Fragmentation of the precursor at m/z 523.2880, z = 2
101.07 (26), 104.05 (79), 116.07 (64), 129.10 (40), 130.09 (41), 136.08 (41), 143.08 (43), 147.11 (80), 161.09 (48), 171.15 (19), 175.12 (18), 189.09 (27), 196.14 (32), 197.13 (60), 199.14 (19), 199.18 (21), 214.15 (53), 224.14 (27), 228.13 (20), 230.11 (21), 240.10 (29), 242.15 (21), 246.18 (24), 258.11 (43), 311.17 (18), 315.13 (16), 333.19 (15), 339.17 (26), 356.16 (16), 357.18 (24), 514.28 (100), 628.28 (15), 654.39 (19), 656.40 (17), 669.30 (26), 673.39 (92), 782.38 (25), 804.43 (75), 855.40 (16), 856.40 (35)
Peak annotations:
147.11: y1 +K
246.18: y2 +V
673.39: y6
804.43: y7 +M
242.15: b2 +QL
129.10: y1-H2O
130.09: y1-NH3
224.14: b2-H2O
356.16: b3-NH3
669.30: b6-H2O
782.38: b7-H2O
101.07: a1
214.15: a2
514.28: parent-H2O^2+
230.11: internal EQ-CO
240.10: internal EQ-H2O
258.11: internal EQ
315.13: internal GEQ
104.05: imm M
Likeliest peptide: QLMGEQLVK, probability 99%
Elemental formula: C45H80N12O14S; Share of listed intensity explained: 58%; Bonds covered: 4 of 8; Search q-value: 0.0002; Observed mass: 1044.561 Da; Stretches of unproven order: Q1-L2, G4-L7

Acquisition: The analysed material came from Marchantia polymorpha. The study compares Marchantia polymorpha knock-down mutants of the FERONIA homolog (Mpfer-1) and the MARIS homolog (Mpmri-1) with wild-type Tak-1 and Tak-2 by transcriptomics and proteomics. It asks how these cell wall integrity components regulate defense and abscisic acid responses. Sample conditions: run type: fraction series; material: thallus with rhizoids; pooled conditions: Tak-1, Tak-2, Mpfer-1, Mpmri-1; extract: strong cation exchange fractionation; fraction: SCX fraction 5. The peptides result from digestion with trypsin. The instrument in this experiment was Q Exactive Plus; ions were fragmented by HCD.